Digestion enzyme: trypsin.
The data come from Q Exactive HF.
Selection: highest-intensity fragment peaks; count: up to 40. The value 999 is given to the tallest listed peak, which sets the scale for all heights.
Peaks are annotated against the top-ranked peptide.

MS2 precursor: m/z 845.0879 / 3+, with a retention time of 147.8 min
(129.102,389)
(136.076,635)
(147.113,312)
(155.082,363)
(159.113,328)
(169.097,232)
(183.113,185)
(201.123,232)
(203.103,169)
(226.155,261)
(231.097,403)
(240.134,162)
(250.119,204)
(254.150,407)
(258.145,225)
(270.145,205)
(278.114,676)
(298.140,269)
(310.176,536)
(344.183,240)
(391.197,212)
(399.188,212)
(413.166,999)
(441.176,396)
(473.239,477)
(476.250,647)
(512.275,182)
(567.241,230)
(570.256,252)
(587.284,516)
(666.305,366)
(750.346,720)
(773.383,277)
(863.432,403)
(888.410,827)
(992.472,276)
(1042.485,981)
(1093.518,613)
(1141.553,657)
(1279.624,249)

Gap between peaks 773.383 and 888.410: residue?
Spacing 115.027 -> aspartate (D), residue mass 115.027.

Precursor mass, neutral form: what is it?
Computed: 2532.242 Da. Method: (m/z − 1.00728) × 3.

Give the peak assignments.
y1: 147.113
y2: 310.176
y3: 473.239
y4: 587.284
y5: 750.346
y6: 863.432
y7: 992.472
y8: 1093.518
y10: 1279.624
b2: 258.145
b4: 476.250
b7: 773.383
b8: 888.410
b10: 1042.485
b11: 1141.553
y1-H2O: 129.102
y4-NH3: 570.256
b2-H2O: 240.134
internal-PG: 155.082
internal-AP: 169.097
internal-IS-H2O: 183.113
internal-IS: 201.123
internal-TE-CO: 203.103
internal-TE: 231.097
internal-YN-CO: 250.119
internal-PGV: 254.150
internal-YN: 278.114
internal-PAE: 298.140
internal-TEI: 344.183
internal-IYN: 391.197
internal-PAED: 413.166
internal-YNY: 441.176
internal-PAEDPG: 567.241
immonium Y: 136.076

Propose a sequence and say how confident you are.
KEFAPAEDPGVISVTEIYNYYK, probability 0.99

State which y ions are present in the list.
y1, y2, y3, y4, y5, y6, y7, y8 and y10.